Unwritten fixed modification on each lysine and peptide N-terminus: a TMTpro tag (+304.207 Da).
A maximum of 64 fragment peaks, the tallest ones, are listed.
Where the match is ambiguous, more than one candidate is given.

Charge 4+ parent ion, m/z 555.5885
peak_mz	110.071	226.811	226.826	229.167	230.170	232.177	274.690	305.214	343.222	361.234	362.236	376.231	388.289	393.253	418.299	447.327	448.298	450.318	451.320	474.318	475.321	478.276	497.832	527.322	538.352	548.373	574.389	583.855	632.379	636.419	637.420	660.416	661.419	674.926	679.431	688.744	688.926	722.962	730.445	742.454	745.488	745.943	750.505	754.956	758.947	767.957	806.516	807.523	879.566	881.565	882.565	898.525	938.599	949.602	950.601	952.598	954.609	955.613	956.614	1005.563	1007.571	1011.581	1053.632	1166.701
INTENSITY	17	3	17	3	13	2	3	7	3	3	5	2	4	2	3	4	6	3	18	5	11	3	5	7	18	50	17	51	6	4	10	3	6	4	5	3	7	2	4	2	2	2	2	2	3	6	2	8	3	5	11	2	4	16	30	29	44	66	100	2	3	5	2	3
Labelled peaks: 110.071 immonium H, 274.690 y2²⁺, 305.214 tag ion, 343.222 y3²⁺, 362.236 b1, 448.298 b3²⁺, 451.320 y1, 497.832 b4²⁺, 527.322 y7²⁺, 548.373 y2, 583.855 b6²⁺, 632.379 b7²⁺, 688.926 b8²⁺, 730.445 b9-H2O²⁺, 742.454 y4, 758.947 b10-H2O²⁺, 767.957 b10²⁺, 1053.632 y7, 1166.701 b6
Leading candidate: GKTVGDPLTGHPK - 99%
Modified residues: only the fixed ones
Elemental formula: C81[13C]21H170N20[15N]6O27
Calculated monoisotopic mass: 2218.3255 Da
Intensity explained: 30%
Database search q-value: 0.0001
Observed mass: 2218.325 Da
Order not shown by the fragments: K2-T3, G5-D6

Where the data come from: Proteins were proteolysed with trypsin. The experiment used Orbitrap Fusion Lumos as its mass spectrometer.